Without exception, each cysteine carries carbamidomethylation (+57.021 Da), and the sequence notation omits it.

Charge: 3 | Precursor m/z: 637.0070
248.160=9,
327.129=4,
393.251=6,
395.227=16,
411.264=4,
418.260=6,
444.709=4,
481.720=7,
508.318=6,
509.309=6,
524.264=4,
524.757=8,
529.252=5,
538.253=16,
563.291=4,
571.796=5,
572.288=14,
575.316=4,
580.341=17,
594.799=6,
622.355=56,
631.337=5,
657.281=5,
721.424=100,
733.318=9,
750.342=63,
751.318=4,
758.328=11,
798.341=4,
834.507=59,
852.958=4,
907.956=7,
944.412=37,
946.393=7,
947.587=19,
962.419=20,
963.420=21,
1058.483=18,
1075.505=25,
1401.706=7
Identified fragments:
* 248.160 = y2 +TK
* 395.227 = y3 +F
* 508.318 = y4 +I
* 622.355 = y5 +N
* 721.424 = y6 +V
* 834.507 = y7 +L
* 947.587 = y8 +L
* 580.341 = y10++ +PD
* 852.958 = y15++
* 750.342 = b7
* 962.419 = b9 +PD
* 481.720 = b9++
* 1075.505 = b10 +L
* 538.253 = b10++
* 594.799 = b11++ +L
* 1401.706 = b13 +VN
* 733.318 = b7-NH3
* 944.412 = b9-H2O
* 1058.483 = b10-NH3
* 529.252 = b10-H2O++
* 631.337 = parent-NH3+++
* 327.129 = int DNP
* 963.420 = b9 isotope
Proposed sequence: GFTKSDNPDLLVNIFTK (99%)
PTMs: none; Mass error: -0.1 ppm; Share of listed intensity explained: 84%; Backbone bonds with an ion: 9 of 16; Species: Flavobacterium johnsoniae; Stretches of unproven order: G1-F2, T3-N7, P8-D9, T16-K17

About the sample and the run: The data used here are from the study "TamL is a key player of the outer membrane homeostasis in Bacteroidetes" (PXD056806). Biological source: Flavobacterium johnsoniae. Sample details: medium: CYE medium. The enzyme used for digestion was trypsin. MS used: timsTOF Pro.